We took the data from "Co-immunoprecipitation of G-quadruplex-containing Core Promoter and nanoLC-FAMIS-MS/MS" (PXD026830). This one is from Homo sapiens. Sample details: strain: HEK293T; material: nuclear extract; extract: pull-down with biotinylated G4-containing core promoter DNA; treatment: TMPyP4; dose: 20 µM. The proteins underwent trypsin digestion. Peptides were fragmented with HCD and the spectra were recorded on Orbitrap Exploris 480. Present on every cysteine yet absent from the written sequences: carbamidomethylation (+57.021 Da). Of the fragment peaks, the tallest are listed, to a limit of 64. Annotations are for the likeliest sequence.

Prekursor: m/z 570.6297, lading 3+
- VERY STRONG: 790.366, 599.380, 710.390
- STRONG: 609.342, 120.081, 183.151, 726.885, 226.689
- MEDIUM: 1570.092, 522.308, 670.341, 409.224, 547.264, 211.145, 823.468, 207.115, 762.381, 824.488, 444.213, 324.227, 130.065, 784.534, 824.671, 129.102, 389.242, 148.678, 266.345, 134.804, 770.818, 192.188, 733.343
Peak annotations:
409.224: y3 +SFR
522.308: y4 +I
609.342: y5 +S
710.390: y6 +T
823.468: y7 +I
547.264: b4
733.343: b5 +W
790.366: b6 +G
444.213: b7(2+) +P
183.151: internal-PI-28
211.145: internal-PI
120.081: immonium F
Peptide candidates: {"FRQDWGPITSISFR": "near certain, 99%"}
Theoretical neutral mass: 1708.8685 Da | Matched intensity: 52% | Cleavages seen: 8 of 13 | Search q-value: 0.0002 | Species: Homo sapiens | Neutral mass: 1708.867 Da | Order not fixed by the main ion series: F1-D4, S12-R14